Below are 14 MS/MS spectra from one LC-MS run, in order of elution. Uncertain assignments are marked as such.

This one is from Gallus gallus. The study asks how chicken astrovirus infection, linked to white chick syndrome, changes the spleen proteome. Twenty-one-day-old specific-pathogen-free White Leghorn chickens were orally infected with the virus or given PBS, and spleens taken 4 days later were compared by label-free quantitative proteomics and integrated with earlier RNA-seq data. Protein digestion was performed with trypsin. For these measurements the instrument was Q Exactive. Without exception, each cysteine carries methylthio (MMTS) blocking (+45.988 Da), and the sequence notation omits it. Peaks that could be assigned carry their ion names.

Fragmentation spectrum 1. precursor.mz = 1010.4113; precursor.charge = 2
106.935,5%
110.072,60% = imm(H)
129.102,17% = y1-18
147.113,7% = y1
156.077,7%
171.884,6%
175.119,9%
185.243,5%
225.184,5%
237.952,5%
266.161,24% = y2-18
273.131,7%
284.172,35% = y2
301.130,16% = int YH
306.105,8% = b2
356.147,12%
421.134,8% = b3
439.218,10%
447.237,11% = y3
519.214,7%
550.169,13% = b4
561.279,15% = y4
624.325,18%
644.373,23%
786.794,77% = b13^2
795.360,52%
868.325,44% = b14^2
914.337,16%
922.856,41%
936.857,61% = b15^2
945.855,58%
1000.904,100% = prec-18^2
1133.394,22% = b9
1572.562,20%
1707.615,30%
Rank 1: CRDESFYGETSHNYHK with an M+1 precursor (near certain)
Calculated monoisotopic mass: 2017.8047 Da
Observed mass: 2018.808 Da (M+1 peak)

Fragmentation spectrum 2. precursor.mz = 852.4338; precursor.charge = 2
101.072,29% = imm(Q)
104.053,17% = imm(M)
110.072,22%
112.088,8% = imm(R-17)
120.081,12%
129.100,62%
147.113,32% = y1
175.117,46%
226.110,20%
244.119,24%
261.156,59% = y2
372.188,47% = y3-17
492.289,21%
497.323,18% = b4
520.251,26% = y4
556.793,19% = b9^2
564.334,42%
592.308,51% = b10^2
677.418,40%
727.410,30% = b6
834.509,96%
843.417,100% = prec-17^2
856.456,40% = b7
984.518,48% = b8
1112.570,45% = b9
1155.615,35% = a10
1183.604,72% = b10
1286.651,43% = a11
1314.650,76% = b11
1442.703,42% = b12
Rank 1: RLNITEEQQAMQNK with an M+1 precursor (near certain)
Calculated monoisotopic mass: 1701.8468 Da
Protein's organism: Gallus gallus
Observed mass: 1702.853 Da (M+1 peak)

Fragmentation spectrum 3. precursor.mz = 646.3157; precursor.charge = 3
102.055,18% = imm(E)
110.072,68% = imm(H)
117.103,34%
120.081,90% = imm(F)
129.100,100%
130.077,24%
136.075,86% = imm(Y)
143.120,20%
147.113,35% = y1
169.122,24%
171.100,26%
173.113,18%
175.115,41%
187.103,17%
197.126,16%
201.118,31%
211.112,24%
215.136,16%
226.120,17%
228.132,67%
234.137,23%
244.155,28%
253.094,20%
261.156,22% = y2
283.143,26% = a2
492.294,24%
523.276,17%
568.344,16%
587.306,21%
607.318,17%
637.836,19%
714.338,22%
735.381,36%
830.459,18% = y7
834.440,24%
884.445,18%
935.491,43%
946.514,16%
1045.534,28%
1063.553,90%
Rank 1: FYHDWNDKEIDVLNK with an M+1 precursor (toss-up)
Observed mass: 1935.925 Da (M+1 peak)

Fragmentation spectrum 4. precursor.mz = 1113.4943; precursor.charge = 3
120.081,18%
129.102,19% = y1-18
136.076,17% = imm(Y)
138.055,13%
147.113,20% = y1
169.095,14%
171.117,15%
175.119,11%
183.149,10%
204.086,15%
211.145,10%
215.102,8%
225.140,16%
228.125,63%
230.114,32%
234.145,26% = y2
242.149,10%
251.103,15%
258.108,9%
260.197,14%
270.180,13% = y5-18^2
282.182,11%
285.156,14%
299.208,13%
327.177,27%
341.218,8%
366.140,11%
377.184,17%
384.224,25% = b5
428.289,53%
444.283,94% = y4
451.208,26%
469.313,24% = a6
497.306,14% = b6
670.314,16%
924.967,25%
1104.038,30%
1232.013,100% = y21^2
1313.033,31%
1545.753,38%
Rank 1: GGLVGLVDYPDDDEEDDEDEDKEETLPLSK with an M+2 precursor (toss-up)
Observed mass: 3337.461 Da (M+2 peak)

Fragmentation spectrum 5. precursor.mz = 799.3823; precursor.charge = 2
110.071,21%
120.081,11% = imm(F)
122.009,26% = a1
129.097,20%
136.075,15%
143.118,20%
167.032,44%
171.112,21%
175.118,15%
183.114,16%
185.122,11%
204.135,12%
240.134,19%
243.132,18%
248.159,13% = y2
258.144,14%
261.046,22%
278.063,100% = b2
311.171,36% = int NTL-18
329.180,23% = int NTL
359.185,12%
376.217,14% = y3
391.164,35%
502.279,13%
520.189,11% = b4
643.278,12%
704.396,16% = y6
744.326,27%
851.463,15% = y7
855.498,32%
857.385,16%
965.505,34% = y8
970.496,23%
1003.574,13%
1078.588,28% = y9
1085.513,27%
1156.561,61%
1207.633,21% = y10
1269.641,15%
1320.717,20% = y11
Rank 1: CQLEINFNTLQTK (very likely)
Calculated monoisotopic mass: 1596.7640 Da
Observed mass: 1596.750 Da

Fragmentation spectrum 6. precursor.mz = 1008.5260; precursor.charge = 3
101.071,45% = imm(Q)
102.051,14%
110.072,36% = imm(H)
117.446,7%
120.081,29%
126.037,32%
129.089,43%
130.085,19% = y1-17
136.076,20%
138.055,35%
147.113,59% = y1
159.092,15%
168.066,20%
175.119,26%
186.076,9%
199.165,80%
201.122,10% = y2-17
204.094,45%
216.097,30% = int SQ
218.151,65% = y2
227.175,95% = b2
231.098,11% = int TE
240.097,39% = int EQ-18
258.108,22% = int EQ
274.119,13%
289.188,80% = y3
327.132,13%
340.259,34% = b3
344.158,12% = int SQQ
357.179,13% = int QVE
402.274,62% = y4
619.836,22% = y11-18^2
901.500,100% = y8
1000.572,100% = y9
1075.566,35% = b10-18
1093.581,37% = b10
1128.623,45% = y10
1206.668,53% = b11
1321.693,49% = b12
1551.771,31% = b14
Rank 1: ILILDEHTSALDTESQQQVEQEILAAK with an M+1 precursor (near certain)
Calculated monoisotopic mass: 3021.5506 Da
Protein's organism: Gallus gallus
Observed mass: 3022.556 Da (M+1 peak)

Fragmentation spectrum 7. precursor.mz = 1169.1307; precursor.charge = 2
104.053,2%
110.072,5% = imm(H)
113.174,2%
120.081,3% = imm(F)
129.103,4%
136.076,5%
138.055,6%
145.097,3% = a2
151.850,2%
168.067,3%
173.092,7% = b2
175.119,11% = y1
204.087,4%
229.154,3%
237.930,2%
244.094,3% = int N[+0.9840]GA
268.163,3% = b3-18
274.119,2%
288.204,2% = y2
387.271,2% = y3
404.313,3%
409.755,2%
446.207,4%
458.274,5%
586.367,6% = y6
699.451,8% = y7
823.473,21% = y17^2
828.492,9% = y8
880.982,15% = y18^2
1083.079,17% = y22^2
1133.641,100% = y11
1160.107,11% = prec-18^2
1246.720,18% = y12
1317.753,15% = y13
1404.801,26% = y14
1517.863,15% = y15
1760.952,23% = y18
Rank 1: TAIGSFN[+0.9840]GALSALPAHELGAAVIR (very likely)
Calculated monoisotopic mass: 2336.2488 Da
Observed mass: 2336.247 Da

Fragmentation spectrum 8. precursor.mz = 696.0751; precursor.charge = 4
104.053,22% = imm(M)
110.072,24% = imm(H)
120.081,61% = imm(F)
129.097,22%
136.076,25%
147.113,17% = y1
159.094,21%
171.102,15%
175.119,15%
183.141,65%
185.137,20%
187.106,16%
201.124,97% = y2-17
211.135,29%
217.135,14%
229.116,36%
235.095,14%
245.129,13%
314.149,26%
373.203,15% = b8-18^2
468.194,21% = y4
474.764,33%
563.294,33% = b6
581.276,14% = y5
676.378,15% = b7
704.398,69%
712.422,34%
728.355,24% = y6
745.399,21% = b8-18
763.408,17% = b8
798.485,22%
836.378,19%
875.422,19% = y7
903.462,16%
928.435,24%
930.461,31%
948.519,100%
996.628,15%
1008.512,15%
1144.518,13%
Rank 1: HTGPGILSMANAGPNTN[+0.9840]GSQFFICTAK (toss-up) or HTGPGILSMAN[+0.9840]AGPNTNGSQFFICTAK (long shot) or HTGPGILSMANAGPN[+0.9840]TNGSQFFICTAK (long shot)
Observed mass: 2780.271 Da

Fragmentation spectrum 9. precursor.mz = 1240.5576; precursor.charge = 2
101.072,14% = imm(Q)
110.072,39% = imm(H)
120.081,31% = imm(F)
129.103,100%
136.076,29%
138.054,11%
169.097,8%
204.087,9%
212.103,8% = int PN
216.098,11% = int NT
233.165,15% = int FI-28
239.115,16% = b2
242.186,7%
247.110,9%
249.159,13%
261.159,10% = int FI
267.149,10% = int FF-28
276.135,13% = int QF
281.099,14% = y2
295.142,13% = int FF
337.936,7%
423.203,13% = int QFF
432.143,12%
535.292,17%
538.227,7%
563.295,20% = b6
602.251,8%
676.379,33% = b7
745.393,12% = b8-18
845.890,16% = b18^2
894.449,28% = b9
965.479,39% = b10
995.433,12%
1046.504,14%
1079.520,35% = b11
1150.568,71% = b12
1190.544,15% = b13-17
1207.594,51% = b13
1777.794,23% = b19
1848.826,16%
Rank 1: HTGPGILSMANAGPNTNGSQFFIC (very likely)
Calculated monoisotopic mass: 2479.1083 Da
Observed mass: 2479.101 Da
Termini: one end was not made by the enzyme

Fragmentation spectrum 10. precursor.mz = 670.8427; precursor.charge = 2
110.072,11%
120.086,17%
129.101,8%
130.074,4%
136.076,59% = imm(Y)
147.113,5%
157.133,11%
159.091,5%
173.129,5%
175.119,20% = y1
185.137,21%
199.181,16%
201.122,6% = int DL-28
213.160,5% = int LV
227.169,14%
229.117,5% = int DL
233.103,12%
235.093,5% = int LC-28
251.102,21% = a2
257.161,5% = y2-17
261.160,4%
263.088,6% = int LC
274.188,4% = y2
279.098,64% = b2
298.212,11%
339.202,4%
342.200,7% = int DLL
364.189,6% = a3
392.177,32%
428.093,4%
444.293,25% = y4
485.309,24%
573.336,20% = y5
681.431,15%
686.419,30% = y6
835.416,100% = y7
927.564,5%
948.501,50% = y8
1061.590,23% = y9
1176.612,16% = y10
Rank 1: YDLLCLEGLVR with an M+1 precursor (near certain)
Calculated monoisotopic mass: 1338.6676 Da
Protein's organism: Gallus gallus
Observed mass: 1339.671 Da (M+1 peak)

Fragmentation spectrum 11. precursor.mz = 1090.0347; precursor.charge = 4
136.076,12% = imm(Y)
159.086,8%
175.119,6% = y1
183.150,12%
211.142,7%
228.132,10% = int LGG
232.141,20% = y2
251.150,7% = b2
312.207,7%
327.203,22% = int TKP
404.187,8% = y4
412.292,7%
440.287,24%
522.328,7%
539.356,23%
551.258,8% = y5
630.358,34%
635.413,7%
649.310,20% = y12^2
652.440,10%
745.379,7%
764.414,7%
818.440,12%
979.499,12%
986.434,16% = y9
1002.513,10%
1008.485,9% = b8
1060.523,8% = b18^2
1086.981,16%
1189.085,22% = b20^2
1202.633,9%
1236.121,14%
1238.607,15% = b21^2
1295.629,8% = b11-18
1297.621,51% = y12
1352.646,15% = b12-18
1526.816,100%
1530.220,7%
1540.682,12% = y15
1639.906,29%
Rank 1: LHDLNTQWFSAGTKPFIYQEVIDLGGEPITGSQYFGN[+0.9840]GR (very likely)
Calculated monoisotopic mass: 4356.1128 Da
Observed mass: 4356.110 Da

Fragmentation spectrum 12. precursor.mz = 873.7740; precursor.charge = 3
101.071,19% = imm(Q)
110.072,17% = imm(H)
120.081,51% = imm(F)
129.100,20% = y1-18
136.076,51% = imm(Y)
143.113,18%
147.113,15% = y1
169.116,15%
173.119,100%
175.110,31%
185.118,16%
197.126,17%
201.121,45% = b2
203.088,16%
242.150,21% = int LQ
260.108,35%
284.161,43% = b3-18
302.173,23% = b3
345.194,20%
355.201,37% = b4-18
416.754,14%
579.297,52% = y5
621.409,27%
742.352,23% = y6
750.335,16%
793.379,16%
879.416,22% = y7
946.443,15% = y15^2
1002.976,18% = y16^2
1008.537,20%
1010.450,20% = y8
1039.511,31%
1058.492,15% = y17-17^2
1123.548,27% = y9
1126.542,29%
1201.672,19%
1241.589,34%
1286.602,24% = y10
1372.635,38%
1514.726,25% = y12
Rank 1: SLTALQLDYVDLYLMHYPMGFK with an M+1 precursor (near certain)
Calculated monoisotopic mass: 2617.2961 Da
Observed mass: 2618.300 Da (M+1 peak)

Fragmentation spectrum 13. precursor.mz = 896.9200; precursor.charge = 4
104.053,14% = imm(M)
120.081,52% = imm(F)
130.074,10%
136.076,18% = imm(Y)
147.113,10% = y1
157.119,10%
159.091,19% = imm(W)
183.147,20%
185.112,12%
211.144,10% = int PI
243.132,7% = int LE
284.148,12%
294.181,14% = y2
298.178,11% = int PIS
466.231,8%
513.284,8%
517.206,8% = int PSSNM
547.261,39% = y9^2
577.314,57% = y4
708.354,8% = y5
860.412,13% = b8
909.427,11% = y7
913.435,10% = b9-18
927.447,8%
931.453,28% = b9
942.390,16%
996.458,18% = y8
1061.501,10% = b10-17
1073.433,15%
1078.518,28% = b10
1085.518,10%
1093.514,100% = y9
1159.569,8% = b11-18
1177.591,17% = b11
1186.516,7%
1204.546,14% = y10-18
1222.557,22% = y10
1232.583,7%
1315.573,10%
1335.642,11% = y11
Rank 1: IGYNPDTVAFVPISGWNGDNMLEPSSNMPWFK with an M+1 precursor (toss-up) or IGYNPDTVAFVPISGWN[+0.9840]GDNMLEPSSNMPWFK (toss-up) or IGYNPDTVAFVPISGWNGDN[+0.9840]MLEPSSNMPWFK (long shot)
The extra dalton could be deamidation or an isotope peak.
Observed mass: 3583.651 Da (M+1 peak)

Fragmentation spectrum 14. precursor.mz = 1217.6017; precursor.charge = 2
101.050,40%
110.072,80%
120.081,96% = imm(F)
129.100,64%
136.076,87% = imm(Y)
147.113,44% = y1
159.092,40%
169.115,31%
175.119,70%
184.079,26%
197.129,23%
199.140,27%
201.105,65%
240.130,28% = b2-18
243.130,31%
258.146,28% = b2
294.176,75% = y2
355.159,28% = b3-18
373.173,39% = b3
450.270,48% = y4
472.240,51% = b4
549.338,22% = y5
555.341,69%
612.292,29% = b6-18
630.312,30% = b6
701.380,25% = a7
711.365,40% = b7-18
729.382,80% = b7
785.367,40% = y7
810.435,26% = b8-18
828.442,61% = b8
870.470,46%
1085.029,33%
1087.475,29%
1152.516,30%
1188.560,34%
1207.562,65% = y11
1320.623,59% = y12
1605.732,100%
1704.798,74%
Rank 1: KEDVGTVVGIDLGTTYSCVGVFK with an M+1 precursor (near certain)
Calculated monoisotopic mass: 2432.1967 Da
Protein's organism: Gallus gallus
Observed mass: 2433.189 Da (M+1 peak)